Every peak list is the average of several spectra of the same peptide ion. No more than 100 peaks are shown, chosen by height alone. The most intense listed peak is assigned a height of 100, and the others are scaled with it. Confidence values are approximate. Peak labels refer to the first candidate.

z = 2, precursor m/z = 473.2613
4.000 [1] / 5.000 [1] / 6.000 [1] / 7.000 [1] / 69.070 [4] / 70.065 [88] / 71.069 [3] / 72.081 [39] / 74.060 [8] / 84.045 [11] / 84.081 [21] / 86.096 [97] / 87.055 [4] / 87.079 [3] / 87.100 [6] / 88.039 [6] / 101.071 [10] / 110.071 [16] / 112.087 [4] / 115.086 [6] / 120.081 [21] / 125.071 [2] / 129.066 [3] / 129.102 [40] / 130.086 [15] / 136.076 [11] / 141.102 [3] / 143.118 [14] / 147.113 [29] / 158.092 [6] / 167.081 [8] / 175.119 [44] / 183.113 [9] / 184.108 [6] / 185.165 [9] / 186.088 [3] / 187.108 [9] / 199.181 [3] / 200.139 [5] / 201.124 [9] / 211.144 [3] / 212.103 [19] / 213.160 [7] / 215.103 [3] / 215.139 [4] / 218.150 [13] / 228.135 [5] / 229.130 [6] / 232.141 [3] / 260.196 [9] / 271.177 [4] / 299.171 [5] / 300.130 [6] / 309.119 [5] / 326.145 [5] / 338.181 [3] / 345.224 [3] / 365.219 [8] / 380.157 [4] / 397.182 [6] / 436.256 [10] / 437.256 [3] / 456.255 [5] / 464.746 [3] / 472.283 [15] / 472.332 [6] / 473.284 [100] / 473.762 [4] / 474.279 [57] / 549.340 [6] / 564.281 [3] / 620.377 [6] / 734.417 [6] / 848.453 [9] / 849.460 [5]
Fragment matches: 147.113 -> y1+, 218.150 -> y2+, 365.219 -> y3+, 436.256 -> y4+, 549.340 -> y5+, 620.377 -> y6+, 734.417 -> y7+, 848.453 -> y8+, 212.103 -> b2+, 326.145 -> b3+, 397.182 -> b4+, 129.102 -> y1-H2O+, 130.086 -> y1-NH3+, 200.139 -> y2-H2O+, 201.124 -> y2-NH3+, 309.119 -> b3-NH3+, 380.157 -> b4-NH3+, 564.281 -> b6-NH3+, 184.108 -> a2+, 464.746 -> parent-NH3++, 158.092 -> internal-NA-CO, 186.088 -> internal-NA, 299.171 -> internal-NAI, 300.130 -> internal-NNA, 70.065 -> immonium P, 84.081 -> immonium K-NH3, 86.096 -> immonium L/I, 87.055 -> immonium N, 120.081 -> immonium F, 71.069 -> immonium P isotope, 87.100 -> immonium L/I isotope, 437.256 -> y4+ isotope, 849.460 -> y8+ isotope
ID: PNNAIAFAK [99%]
PTMs: none; Chemical formula: C43H68N12O12; Share of listed intensity explained: 51%; Bonds covered: 8 of 8; Residues whose order the peaks leave open: none

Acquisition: The biological source of the sample is Escherichia coli. Precursors were fragmented using HCD.